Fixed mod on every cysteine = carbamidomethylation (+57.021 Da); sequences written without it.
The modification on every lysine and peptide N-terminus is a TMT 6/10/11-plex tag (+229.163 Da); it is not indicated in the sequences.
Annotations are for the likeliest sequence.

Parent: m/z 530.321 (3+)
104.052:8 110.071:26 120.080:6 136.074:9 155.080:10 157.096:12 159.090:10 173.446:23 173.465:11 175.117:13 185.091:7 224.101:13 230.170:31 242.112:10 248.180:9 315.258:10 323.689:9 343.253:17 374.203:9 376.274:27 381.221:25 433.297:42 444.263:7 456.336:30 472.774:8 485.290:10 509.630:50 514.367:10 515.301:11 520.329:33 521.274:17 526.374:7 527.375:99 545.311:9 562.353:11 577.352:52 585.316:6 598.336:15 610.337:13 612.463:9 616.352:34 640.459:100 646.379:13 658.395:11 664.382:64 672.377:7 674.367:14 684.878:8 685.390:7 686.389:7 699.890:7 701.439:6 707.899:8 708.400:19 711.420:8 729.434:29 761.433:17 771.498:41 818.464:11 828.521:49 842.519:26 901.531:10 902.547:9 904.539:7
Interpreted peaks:
376.27,y1
433.30,y2
520.33,y3
577.35,y4
664.38,y5
761.43,y6
381.22,y6++
818.46,y7
343.25,b1
456.34,b2
527.38,b3
640.46,b4
771.50,b5
828.52,b6
323.69,y5-H2O++
315.26,a1
612.46,a4
155.08,internal-GP
157.10,internal-PS-CO
185.09,internal-PS
224.10,internal-GPS-H2O
242.11,internal-GPS
104.05,M immonium
230.17,cleaved tag
Proposed sequence: LLAIMGPSGSGK, probability 25% / LLALMGPSGSGK, probability 25% / ILALMGPSGSGK, probability 25% / ILAIMGPSGSGK, probability 25%

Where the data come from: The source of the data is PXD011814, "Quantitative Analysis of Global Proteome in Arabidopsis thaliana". Sample: Arabidopsis thaliana. Recorded for this sample: material: seedling. Digestion of the proteins employed trypsin. The instrument in this experiment was Q Exactive; ions were fragmented by HCD.